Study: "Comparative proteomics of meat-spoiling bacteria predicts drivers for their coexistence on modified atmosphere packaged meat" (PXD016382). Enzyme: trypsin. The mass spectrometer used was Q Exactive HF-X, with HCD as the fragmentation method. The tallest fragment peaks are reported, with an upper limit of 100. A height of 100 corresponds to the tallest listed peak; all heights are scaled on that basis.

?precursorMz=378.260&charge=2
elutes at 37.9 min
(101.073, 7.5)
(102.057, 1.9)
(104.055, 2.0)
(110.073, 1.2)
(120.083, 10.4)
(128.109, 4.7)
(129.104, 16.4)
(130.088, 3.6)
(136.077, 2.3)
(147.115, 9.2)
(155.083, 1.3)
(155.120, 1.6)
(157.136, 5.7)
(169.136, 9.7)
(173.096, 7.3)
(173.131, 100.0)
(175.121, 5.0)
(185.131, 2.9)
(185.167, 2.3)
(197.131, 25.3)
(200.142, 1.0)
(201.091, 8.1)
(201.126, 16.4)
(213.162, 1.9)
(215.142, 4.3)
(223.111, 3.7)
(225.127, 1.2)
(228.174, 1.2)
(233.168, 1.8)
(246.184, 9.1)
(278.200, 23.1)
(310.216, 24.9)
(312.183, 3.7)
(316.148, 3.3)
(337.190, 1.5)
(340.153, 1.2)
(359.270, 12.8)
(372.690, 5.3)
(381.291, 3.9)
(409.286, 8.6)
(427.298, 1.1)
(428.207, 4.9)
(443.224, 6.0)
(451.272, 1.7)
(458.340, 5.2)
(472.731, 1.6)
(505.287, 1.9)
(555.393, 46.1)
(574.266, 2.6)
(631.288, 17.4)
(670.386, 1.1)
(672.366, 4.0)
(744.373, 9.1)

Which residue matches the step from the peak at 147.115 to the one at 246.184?
gap=99.069; residue=valine (V); residue mass=99.068

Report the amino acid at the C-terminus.
Residue: lysine (K).

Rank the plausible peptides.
{"TVPVIVK": 0.99}

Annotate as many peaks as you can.
a2 173.131, y5 555.393, int VP 197.131, int PVI 310.216, y5^2+ 278.200, b2 201.126, y1-H2O 129.104, y3 359.270, int VP-CO 169.136, y1 147.115, y2 246.184, int VPVI 409.286, y4 458.340, y1-NH3 130.088, int VI-CO 185.167, int VI 213.162, y2-H2O 228.174

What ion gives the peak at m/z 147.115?
Ion y1 is the peak at m/z 147.115: the last residue (K), charge 1+.

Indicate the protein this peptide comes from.
Translation initiation factor IF-2 (infB, A0AB35FX10, Leuconostoc gelidum), residues 636 to 642; the same sequence is also encoded elsewhere (other genes: 2).

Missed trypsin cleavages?
No missed cleavages.